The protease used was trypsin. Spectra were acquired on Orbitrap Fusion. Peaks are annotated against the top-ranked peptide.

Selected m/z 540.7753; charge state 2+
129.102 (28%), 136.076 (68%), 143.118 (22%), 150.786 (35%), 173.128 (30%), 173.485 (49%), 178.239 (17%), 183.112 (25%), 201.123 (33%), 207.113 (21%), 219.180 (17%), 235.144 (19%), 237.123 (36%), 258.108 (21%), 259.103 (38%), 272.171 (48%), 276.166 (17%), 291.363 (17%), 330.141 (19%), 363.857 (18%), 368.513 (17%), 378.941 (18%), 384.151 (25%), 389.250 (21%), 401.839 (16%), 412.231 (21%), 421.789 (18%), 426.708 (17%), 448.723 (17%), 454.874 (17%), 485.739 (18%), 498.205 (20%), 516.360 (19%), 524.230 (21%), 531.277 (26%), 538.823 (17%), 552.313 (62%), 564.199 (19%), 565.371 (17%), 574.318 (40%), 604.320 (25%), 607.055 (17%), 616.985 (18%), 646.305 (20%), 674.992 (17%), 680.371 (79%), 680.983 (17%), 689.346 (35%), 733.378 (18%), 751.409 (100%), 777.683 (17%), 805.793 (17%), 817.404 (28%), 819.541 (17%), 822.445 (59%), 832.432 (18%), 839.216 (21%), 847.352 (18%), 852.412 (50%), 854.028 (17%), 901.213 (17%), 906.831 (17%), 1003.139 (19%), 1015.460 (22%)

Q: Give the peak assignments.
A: 276.166 is y2, 389.250 is y3, 552.313 is y4, 680.371 is y5, 751.409 is y6, 822.445 is y7, 259.103 is b3, 330.141 is b4, 384.151 is b5-NH3, 136.076 is imm. Y

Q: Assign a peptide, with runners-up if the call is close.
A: SGNAAQYITR
Match probability: 0.99

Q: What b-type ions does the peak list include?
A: b3 and b4.

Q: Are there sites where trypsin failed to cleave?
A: It has none.